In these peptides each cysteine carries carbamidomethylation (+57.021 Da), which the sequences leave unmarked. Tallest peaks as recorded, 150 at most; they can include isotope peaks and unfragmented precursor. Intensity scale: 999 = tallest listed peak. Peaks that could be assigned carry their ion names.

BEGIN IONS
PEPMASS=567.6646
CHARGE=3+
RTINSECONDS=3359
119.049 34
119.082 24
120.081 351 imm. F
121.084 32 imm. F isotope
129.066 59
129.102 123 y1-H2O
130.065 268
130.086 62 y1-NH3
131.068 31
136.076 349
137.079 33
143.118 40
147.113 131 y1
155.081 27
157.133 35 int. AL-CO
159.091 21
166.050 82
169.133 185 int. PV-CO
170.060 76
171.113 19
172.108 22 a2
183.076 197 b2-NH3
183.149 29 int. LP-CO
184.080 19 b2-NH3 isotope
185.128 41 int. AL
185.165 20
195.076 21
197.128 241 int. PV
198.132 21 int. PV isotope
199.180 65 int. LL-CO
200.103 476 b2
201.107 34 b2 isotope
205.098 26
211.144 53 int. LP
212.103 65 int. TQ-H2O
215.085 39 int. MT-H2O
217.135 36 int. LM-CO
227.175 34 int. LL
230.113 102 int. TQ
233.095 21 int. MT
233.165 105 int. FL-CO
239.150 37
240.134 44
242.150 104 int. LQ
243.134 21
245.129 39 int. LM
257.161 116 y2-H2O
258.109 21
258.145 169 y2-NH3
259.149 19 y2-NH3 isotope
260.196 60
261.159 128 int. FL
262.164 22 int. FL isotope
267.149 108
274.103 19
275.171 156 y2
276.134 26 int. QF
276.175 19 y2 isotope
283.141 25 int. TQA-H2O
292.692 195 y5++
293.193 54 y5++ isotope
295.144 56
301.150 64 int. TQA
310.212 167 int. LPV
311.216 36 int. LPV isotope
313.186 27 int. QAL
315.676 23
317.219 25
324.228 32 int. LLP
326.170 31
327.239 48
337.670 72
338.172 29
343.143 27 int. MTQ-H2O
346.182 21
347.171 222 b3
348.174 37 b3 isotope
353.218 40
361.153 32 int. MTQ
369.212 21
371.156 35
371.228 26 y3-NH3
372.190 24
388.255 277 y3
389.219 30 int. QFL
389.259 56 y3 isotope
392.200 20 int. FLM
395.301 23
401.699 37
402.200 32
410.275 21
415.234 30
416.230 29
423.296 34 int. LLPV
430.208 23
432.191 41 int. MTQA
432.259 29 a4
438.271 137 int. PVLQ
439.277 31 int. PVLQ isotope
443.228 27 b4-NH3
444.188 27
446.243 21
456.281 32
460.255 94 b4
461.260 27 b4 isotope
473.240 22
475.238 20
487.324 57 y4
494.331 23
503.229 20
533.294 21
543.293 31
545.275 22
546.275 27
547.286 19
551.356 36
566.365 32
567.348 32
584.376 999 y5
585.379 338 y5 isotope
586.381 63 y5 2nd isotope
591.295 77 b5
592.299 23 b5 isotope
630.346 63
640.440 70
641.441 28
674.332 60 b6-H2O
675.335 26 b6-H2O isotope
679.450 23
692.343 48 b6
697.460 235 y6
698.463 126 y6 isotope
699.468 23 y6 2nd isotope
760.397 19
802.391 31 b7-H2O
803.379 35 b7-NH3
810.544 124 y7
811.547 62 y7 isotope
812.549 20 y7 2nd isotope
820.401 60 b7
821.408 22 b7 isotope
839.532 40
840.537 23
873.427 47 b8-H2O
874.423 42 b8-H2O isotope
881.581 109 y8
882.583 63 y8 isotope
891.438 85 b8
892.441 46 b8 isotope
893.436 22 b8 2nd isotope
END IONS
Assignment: AQFLMTQALLPVLQK
Chance of being right: 99%
Mods: none; Molecular formula: C79H133N19O20S; Calculated mass: 1699.9695 Da; Error: +1.5 ppm; Intensity explained: 74%; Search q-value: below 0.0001; Taxon: Aliivibrio salmonicida

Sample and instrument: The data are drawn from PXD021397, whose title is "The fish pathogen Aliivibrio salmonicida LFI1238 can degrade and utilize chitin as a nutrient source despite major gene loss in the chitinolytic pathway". Sample from Aliivibrio salmonicida LFI1238. Sample conditions: strain: LFI1238; medium: minimal medium with 1% beta-chitin as sole carbon source; time: mid-exponential phase. The proteins underwent trypsin digestion. The peptide ions were fragmented by HCD; the mass spectrometer was Q Exactive.